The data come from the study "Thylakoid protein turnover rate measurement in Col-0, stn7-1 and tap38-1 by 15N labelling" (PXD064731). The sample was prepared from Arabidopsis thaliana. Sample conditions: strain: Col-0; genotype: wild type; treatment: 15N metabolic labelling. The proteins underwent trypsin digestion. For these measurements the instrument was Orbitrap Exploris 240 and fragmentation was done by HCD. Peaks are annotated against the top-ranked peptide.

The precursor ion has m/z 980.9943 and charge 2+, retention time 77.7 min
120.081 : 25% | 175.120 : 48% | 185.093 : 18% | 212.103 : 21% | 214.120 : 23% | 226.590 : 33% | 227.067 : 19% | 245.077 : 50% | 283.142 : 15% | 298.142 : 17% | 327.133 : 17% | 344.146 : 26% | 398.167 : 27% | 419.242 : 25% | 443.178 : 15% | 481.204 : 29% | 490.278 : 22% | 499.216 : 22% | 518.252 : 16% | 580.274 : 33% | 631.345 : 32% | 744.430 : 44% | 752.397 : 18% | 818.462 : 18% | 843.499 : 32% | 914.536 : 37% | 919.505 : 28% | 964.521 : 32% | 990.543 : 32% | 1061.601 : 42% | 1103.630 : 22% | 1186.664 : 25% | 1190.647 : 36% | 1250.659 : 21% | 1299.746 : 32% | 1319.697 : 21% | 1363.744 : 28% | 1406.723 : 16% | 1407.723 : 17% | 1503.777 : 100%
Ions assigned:
| m/z | ion |
|---|---|
| 175.120 | y1 +R |
| 518.252 | y4 +EVD |
| 631.345 | y5 +L |
| 744.430 | y6 +I |
| 843.499 | y7 +V |
| 914.536 | y8 +A |
| 1061.601 | y9 +F |
| 1190.647 | y10 +E |
| 1319.697 | y11 +E |
| 1406.723 | y12 +S |
| 1503.777 | y13 +P |
| 752.397 | y13^2+ |
| 245.077 | b2 +ED |
| 344.146 | b3 +V |
| 227.067 | b2-H2O |
| 185.093 | internal-PS |
| 212.103 | internal-NP |
| 214.120 | internal-VN |
| 443.178 | internal-PSEE |
| 120.081 | immonium F |
| 1407.723 | y12 isotope |
Assignment: EDVNPSEEFAVILEVDR
Reliability: strong
Chemical formula: C85H133N21O32; Matched intensity: 58%; Bond coverage: 13 of 16; Observed mass: 1959.974 Da; Residues the ladder does not order: E1-D2, E14-D16